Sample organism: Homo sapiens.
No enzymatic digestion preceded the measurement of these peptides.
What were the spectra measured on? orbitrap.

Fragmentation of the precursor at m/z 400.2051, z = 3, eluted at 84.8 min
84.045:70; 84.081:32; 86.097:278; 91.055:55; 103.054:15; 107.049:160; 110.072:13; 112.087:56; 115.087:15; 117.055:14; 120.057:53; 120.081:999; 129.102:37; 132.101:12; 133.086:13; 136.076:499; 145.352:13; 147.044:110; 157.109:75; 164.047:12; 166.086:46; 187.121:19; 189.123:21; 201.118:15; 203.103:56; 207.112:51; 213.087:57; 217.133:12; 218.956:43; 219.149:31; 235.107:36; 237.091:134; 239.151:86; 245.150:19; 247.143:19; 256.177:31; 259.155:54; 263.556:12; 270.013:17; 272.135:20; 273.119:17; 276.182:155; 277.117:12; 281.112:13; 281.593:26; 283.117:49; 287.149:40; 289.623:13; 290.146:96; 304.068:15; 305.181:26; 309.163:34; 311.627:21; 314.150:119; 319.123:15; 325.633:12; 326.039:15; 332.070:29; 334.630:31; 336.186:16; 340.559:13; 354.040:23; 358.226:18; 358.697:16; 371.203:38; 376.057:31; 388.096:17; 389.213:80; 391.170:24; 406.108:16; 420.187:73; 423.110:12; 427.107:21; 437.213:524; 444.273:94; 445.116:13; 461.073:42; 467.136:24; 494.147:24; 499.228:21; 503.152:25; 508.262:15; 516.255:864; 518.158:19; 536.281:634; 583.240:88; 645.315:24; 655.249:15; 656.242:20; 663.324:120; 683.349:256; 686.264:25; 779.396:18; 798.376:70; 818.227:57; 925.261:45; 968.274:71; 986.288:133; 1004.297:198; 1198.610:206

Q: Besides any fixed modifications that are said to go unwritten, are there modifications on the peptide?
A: Modifications to report: none.

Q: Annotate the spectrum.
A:
112.09 → imm(R-NH3)
120.08 → imm(F)
166.09 → y1
201.12 → b3^2
213.09 → PD internal
219.15 → FV-CO internal
247.14 → FV internal
256.18 → VR internal
272.14 → RD internal
276.18 → a2
281.11 → y2
287.15 → b2-NH3
371.20 → VRD internal
420.19 → y3-NH3
437.21 → y3
499.23 → b4-NH3
508.26 → b8-H2O^2
516.26 → b4
536.28 → y4
645.32 → b5-H2O
663.32 → b5
683.35 → y5
798.38 → y6

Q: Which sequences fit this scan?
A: {"RFPDFVRDF": "very strong, 99%"}

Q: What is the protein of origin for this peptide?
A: Queuine tRNA-ribosyltransferase catalytic subunit 1 (QTRT1, Q9BXR0), residues 368 to 376.